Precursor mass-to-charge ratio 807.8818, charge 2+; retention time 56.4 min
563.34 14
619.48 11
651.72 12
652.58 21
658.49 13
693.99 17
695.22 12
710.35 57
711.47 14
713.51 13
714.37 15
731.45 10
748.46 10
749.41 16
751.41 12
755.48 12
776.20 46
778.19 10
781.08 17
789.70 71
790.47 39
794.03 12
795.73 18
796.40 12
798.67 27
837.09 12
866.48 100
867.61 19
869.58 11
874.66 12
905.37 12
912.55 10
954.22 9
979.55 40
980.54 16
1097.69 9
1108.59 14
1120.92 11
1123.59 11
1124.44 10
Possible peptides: {"FGSTNEIGVFEMGAR": "90%"}
PTMs: none; Elemental formula: C70H107N19O23S; Monoisotopic mass: 1613.7508 Da; Error: -1.1 ppm; Explained intensity: 37%; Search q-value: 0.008; Measured neutral mass: 1613.749 Da
Fragment ions:
- y8, 866.48
- y6, 710.35
- y9, 979.55
- y8+i, 867.61
- b7, 749.41
- y9+i, 980.54
- y5, 563.34
- y10, 1108.59
- y6+i, 711.47
- b7-18, 731.45

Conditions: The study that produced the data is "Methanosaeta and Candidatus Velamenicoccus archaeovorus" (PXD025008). Conditions of this sample: run type: fraction series; organism: Methanosaeta and Candidatus Velamenicoccus archaeovorus (enrichment culture); material: cells; medium: methanogenic medium with limonene as carbon source; extract: 10 000 S pellet (10kS cells); fraction: gel slice 02. The sample was digested using trypsin. Spectra were acquired by CID fragmentation; the instrument was LTQ Orbitrap Velos. Fragments were measured at unit resolution, so match them within 0.5 m/z.